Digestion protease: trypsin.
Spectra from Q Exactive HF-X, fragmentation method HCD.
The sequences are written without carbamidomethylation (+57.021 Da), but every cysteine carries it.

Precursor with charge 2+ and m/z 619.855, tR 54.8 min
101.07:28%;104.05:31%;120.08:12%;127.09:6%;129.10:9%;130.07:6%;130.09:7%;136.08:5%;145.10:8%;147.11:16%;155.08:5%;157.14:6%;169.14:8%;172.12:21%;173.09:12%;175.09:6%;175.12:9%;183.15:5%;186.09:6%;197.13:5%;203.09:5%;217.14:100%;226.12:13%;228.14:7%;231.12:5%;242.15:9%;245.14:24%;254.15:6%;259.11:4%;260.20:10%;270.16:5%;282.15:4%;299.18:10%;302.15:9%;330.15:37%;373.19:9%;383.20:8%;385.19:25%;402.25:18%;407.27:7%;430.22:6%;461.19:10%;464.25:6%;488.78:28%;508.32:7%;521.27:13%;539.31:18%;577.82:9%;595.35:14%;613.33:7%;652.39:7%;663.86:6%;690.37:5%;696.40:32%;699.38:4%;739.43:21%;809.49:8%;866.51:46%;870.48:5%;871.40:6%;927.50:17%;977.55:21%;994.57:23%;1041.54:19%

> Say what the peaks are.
[(101.07, "imm. Q"), (104.05, "imm. M"), (120.08, "imm. F"), (129.10, "y1-H2O"), (130.09, "y1-NH3"), (147.11, "y1"), (186.09, "int. QG"), (217.14, "a2"), (242.15, "int. LQ"), (245.14, "b2"), (260.20, "y2"), (299.18, "int. LQG"), (373.19, "b3"), (407.27, "y3"), (430.22, "b4"), (488.78, "y9-H2O^2"), (508.32, "y4"), (595.35, "y5"), (696.40, "y6"), (809.49, "y7"), (866.51, "y8"), (977.55, "y9-NH3"), (994.57, "y9")]

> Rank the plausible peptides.
MLQGITSTFLK
Estimated probability: 0.99

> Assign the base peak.
What appears at m/z 217.14 is a2, namely the first 2 residues (ML), charge 1+, minus CO.

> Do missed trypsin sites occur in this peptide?
There are none.

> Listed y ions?
y1, y2, y3, y4, y5, y6, y7, y8 and y9.

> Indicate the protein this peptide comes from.
Lipid II isoglutaminyl synthase (glutamine-hydrolyzing) subunit MurT (murT, A0A1D2LSK5, Brochothrix thermosphacta), residues 87 to 97.